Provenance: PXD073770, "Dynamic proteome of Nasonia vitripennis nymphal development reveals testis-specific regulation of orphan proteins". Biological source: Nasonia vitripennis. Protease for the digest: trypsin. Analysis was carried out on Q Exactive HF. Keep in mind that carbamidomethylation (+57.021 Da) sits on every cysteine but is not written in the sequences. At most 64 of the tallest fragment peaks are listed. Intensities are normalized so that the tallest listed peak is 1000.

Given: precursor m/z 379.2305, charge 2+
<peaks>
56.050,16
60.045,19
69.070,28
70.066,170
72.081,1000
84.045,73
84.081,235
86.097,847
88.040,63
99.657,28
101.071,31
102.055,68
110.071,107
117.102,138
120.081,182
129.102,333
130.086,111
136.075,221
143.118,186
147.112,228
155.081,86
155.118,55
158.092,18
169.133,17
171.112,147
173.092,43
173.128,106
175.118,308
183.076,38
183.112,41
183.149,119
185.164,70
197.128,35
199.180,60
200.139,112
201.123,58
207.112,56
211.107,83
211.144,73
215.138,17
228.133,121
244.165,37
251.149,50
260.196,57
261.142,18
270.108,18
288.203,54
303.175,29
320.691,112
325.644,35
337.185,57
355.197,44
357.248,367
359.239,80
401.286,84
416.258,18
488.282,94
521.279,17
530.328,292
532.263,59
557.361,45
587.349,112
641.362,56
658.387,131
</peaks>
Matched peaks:
175.118 → y1
359.239 → y3
488.282 → y4
587.349 → y5
658.387 → y6
171.112 → b2
158.092 → y1-NH3
641.362 → y6-NH3
320.691 → y6-H2O^2
143.118 → a2
72.081 → immonium V
84.045 → immonium E-H2O
86.097 → immonium L/I
102.055 → immonium E
Likeliest peptide: VAVEIAR
Match confidence: strong, 95%
Formula: C33H60N10O10
Calculated monoisotopic mass: 756.4494 Da
Error: -3.9 ppm
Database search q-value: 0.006